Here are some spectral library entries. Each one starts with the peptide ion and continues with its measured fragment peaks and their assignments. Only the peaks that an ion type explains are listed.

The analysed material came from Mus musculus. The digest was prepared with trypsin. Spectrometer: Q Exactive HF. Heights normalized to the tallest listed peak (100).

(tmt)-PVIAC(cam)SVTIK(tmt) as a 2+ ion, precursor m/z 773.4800
-----
| 230.170 | 100 | <tag ion>;
| 376.276 | 33 | <y1>;
| 426.292 | 29 | <b2>;
| 539.376 | 18 | <b3>;
| 398.297 | 17 | <a2>;
| 590.408 | 12 | <y3>;
| 610.413 | 10 | <b4>;
| 489.360 | 9 | <y2>;
| 1007.578 | 7 | <y7>;
| 770.445 | 7 | <b5>;
| 857.477 | 6 | <b6>;
| 511.380 | 6 | <a3>;
| 1057.593 | 6 | <b8>;
| 936.540 | 6 | <y6>;
| 956.548 | 5 | <b7>;
| 776.510 | 4 | <y5>;
| 689.476 | 3 | <y4>;
| 1120.667 | 3 | <y8>;
| 1039.582 | 3 | <b8-H2O>;
| 742.453 | 3 | <a5>;
| 928.553 | 2 | <a7>;
| 938.538 | 2 | <b7-H2O>;
| 1152.667 | 2 | <b9-H2O>;
| 839.466 | 2 | <b6-H2O>
-----
How sure: very strong, 99%

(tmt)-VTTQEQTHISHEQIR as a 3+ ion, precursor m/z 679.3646
-----
| 110.072 | 100 | <immonium H>;
| 230.171 | 65 | <tag ion>;
| 769.397 | 49 | <y6>;
| 175.119 | 38 | <y1>;
| 882.482 | 31 | <y7>;
| 659.394 | 24 | <b4>;
| 788.437 | 24 | <b5>;
| 531.335 | 18 | <b3>;
| 916.499 | 17 | <b6>;
| 430.287 | 15 | <b2>;
| 329.239 | 15 | <b1>;
| 1019.541 | 14 | <y8>;
| 101.072 | 13 | <immonium Q>;
| 225.099 | 13 | <int SH>;
| 102.056 | 12 | <immonium E>;
| 1017.542 | 12 | <b7>;
| 682.366 | 11 | <y5>;
| 416.262 | 10 | <y3>;
| 301.244 | 10 | <a1>;
| 158.093 | 9 | <y1-NH3>;
| 513.323 | 9 | <b3-H2O>;
| 999.537 | 9 | <b7-H2O>;
| 482.201 | 8 | <int SHEQ>;
| 354.141 | 8 | <int SHE>;
| 223.156 | 8 | <int HI-CO>;
| 545.307 | 7 | <y4>;
| 760.445 | 7 | <a5>;
| 112.087 | 7 | <immonium R-NH3>;
| 1120.586 | 6 | <y9>;
| 239.114 | 6 | <int TH>;
| 631.399 | 6 | <a4>;
| 240.098 | 5 | <int QE-H2O>;
| 258.109 | 5 | <int QE>;
| 888.503 | 5 | <a6>;
| 230.114 | 4 | <int TQ>;
| 267.109 | 4 | <int HE>;
| 251.151 | 4 | <int HI>
-----
How sure: very strong, 99%

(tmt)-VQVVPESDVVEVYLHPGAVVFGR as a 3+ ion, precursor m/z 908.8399
-----
| 655.435 | 100 | <b4>;
| 802.459 | 68 | <y8>;
| 556.367 | 41 | <b3>;
| 1083.590 | 41 | <b8>;
| 110.072 | 40 | <immonium H>;
| 230.171 | 40 | <tag ion>;
| 429.162 | 38 | <int PESD>;
| 457.298 | 24 | <b2>;
| 939.519 | 18 | <y9>;
| 120.081 | 16 | <immonium F>;
| 325.187 | 14 | <int PGAV>;
| 227.103 | 13 | <int PE>;
| 1182.659 | 12 | <b9>;
| 175.119 | 10 | <y1>;
| 226.119 | 10 | <int PGA>;
| 229.119 | 10 | <int VE>;
| 1215.667 | 10 | <y11>;
| 329.239 | 10 | <b1>;
| 136.076 | 10 | <immonium Y>;
| 528.231 | 9 | <int PESDV>;
| 1052.603 | 9 | <y10>;
| 528.372 | 9 | <a3>;
| 199.108 | 8 | <int PE-CO>;
| 705.405 | 8 | <y7>;
| 424.256 | 7 | <int QVVP>;
| 301.244 | 6 | <a1>;
| 102.056 | 6 | <immonium E>;
| 881.532 | 6 | <b6>;
| 235.119 | 6 | <int HP>;
| 461.256 | 5 | <y4-NH3>;
| 314.134 | 5 | <int PES>;
| 228.135 | 5 | <int QV>;
| 627.443 | 5 | <a4>;
| 785.433 | 5 | <y8-NH3>;
| 155.082 | 4 | <int PG>;
| 201.124 | 4 | <int VE-CO>;
| 1314.733 | 4 | <y12>;
| 478.279 | 4 | <y4>;
| 1444.784 | 4 | <y13 isotope>;
| 101.072 | 4 | <immonium Q>;
| 1410.767 | 4 | <b11>;
| 362.183 | 4 | <y3-NH3>;
| 1443.775 | 4 | <y13>;
| 251.151 | 3 | <int LH>;
| 379.210 | 3 | <y3>
-----
How sure: very strong, 99%

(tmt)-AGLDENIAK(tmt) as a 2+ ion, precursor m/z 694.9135
-----
| 230.171 | 100 | <tag ion>;
| 376.276 | 29 | <y1>;
| 447.314 | 25 | <y2>;
| 301.208 | 23 | <b1>;
| 273.213 | 16 | <a1>;
| 829.428 | 15 | <b6>;
| 674.442 | 14 | <y4>;
| 803.483 | 12 | <y5>;
| 560.398 | 11 | <y3>;
| 942.513 | 10 | <b7>;
| 586.338 | 10 | <b4>;
| 715.385 | 8 | <b5>;
| 1013.542 | 5 | <b8>;
| 558.344 | 5 | <a4>;
| 686.400 | 5 | <precursor-NH3++>;
| 687.386 | 4 | <a5>;
| 785.470 | 4 | <y5-H2O>;
| 657.414 | 3 | <y4-NH3>;
| 801.432 | 2 | <a6>
-----
How sure: very strong, 99%

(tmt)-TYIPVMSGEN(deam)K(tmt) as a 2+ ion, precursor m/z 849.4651
-----
| 230.170 | 100 | <tag ion>;
| 494.282 | 74 | <b2>;
| 376.276 | 69 | <y1>;
| 331.218 | 41 | <b1>;
| 607.366 | 33 | <b3>;
| 1091.562 | 24 | <y8>;
| 466.287 | 21 | <a2>;
| 579.371 | 20 | <a3>;
| 491.303 | 15 | <y2>;
| 764.400 | 10 | <y5>;
| 136.076 | 10 | <immonium Y>;
| 303.223 | 9 | <a1>;
| 476.271 | 9 | <b2-H2O>;
| 895.441 | 8 | <y6>;
| 197.129 | 8 | <int PV>;
| 169.134 | 7 | <int PV-CO>;
| 677.368 | 6 | <y4>;
| 803.488 | 4 | <b5>;
| 620.347 | 3 | <y3>;
| 102.056 | 3 | <immonium E>;
| 1073.557 | 2 | <y8-H2O>;
| 704.418 | 2 | <b4>
-----
How sure: very strong, 99%